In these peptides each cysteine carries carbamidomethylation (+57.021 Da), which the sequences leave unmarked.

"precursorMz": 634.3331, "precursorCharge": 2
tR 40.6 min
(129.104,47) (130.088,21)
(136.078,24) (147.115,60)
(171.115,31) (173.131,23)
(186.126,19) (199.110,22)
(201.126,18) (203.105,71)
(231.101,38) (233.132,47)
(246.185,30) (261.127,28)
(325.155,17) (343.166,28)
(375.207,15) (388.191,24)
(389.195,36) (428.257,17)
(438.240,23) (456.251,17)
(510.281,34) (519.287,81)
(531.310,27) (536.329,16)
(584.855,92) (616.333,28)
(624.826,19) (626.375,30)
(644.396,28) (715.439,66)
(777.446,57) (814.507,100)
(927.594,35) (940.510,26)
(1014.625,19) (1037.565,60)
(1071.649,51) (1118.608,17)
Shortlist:
#1 TEPYTLEVSTK (90%)
PTMs: none | Monoisotopic mass: 1266.6343 Da | Share of listed intensity explained: 36% | Backbone bonds with an ion: 4 of 10 | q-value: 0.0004 | From protein: Glycoside hydrolase family 38 C-terminal domain-containing protein (RAK27_00150, A0AAW9JTP4) | Measured neutral mass: 1266.652 Da | Stretches of unproven order: T1-E2, T5-T10
Peak annotations:
m/z 519.287: y9^2
m/z 203.105: a2
m/z 1037.565: y9
m/z 147.115: y1
m/z 777.446: y7
m/z 129.104: y1-H2O
m/z 231.101: b2
m/z 510.281: y9-H2O^2
m/z 940.510: y8
m/z 136.078: Imm-Y
m/z 130.088: y1-NH3

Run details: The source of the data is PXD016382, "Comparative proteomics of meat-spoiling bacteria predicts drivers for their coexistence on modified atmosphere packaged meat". Sample details: material: bacterial cells; medium: meat simulation medium; time: exponential growth phase. Protease used: trypsin. Fragmentation was carried out by HCD, with Q Exactive HF-X as the instrument.